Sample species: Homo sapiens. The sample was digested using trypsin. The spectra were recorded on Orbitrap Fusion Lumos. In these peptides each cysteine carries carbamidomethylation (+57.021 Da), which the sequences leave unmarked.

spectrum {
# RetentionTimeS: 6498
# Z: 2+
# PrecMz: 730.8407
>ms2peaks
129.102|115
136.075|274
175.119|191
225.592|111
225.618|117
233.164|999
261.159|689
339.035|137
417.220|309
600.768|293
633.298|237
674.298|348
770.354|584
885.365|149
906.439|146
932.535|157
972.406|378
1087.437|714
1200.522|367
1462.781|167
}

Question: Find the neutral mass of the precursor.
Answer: 1459.667 Da, which is the difference m/z − 1.00728 multiplied by 2.

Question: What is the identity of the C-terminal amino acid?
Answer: Arginine (R)

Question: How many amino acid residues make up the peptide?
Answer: The peptide is 12 residues long.

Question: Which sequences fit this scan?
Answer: IFIDSDHTDNQR
Posterior probability: 0.99

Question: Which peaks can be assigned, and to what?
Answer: 175.119 y1, 233.164 a2, 261.159 b2, 417.220 y3, 600.768 y10²⁺, 633.298 y5, 674.298 y11²⁺, 770.354 y6, 885.365 y7, 972.406 y8, 1087.437 y9, 1200.522 y10

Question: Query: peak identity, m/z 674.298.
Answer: m/z 674.298 is identified as y11²⁺, representing the last 11 residues (FIDSDHTDNQR), charge 2+.

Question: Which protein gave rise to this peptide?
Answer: Protein disulfide-isomerase (P4HB, P07237), residues 289 to 300.

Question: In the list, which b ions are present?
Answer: b2.